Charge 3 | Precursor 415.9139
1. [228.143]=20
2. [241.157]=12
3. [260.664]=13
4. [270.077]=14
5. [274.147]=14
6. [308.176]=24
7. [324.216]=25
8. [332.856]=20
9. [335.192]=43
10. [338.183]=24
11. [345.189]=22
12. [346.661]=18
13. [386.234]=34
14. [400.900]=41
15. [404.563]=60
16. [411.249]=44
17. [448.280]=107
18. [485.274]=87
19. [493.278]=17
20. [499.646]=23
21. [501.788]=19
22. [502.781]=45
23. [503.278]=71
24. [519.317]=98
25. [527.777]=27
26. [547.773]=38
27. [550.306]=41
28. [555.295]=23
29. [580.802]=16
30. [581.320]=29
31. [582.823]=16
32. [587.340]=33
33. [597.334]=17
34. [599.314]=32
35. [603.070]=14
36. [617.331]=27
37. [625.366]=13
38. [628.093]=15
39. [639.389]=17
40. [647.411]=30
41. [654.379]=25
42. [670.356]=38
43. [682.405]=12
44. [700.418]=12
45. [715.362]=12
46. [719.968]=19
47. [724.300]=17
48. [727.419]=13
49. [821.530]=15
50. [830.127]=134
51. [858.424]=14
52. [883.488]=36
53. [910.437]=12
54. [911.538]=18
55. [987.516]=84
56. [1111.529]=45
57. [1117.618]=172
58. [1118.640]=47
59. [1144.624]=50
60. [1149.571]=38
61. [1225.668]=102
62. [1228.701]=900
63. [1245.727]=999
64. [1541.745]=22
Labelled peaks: 324.216: y6++ | 335.192: y3 | 448.280: y4 | 485.274: b4 | 502.781: y9++ | 519.317: y5 | 550.306: b10++ | 581.320: b5-H2O | 599.314: b5 | 647.411: y6 | 727.419: b6 | 911.538: b8 | 987.516: y9-NH3 | 1117.618: y10 | 1118.640: y10 M+1 | 1245.727: precursor
Top candidate: KLNENKALTSK (99%)
Mods: none
Calculated mass: 1244.7089 Da
Explained intensity: 45%
Bond coverage: 8 of 10
Protein: Cysteine-rich PDZ-binding protein (CRIPT, Q9P021)
Taxon: Homo sapiens
Neutral mass: 1244.720 Da
Residues the ladder does not order: N3-E4, T9-S10

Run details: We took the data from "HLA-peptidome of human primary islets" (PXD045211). Species sampled: Homo sapiens. Experimental condition: material: pancreatic islets; clinical group: non-diabetic donor; treatment: none (untreated); extract: HLA class I-bound peptides (W6/32 immunoprecipitation). Enzyme: none (no digestion step). What were the spectra measured on? timsTOF SCP.